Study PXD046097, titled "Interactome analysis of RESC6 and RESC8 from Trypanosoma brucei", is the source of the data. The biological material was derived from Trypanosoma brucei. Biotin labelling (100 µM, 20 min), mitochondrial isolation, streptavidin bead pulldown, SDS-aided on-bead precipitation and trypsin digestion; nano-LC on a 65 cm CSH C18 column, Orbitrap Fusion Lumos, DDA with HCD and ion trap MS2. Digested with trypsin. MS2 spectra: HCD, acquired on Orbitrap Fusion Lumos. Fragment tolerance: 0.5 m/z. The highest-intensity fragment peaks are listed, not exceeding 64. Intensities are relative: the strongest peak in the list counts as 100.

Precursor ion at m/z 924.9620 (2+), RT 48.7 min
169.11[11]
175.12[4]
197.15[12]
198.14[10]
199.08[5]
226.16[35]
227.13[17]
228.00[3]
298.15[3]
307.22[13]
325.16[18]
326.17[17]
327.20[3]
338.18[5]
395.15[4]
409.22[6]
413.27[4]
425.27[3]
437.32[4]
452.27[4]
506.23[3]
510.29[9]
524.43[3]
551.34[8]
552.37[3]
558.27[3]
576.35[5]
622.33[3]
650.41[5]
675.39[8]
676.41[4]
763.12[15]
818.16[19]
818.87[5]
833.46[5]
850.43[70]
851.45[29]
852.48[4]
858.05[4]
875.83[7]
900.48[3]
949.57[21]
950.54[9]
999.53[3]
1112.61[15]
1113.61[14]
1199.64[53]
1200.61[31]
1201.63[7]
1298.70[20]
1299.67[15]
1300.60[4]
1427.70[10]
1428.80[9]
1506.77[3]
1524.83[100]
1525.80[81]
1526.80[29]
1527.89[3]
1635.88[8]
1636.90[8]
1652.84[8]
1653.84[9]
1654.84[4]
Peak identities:
ion	m/z
a2	169.11
y1	175.12
b2	197.15
b3-H2O	307.22
b3	325.16
y3	409.22
y4	510.29
b5	551.34
b5 isotope	552.37
b6	650.41
y13++	763.12
y14-H2O++	818.16
y7-NH3	833.46
y7	850.43
y7 isotope	851.45
b8	900.48
y8	949.57
y8 isotope	950.54
b9	999.53
y9	1112.61
y10	1199.64
y10 isotope	1200.61
y11	1298.70
y11 isotope	1299.67
y12	1427.70
y12 isotope	1428.80
y13-H2O	1506.77
y13	1524.83
y13 isotope	1525.80
y14-NH3	1635.88
y14-NH3 isotope	1636.90
y14	1652.84
y14 isotope	1653.84
Possible sequences: {"VPQPEVSYVPNETSFR": "confident, 99%"}
Calculated mass: 1847.9054 Da; Intensity explained: 73%; Backbone bonds with an ion: 11 of 15; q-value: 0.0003; Protein's organism: Trypanosoma brucei; Measured neutral mass: 1847.909 Da; Order not shown by the fragments: V1-P2, P10-E12, S14-F15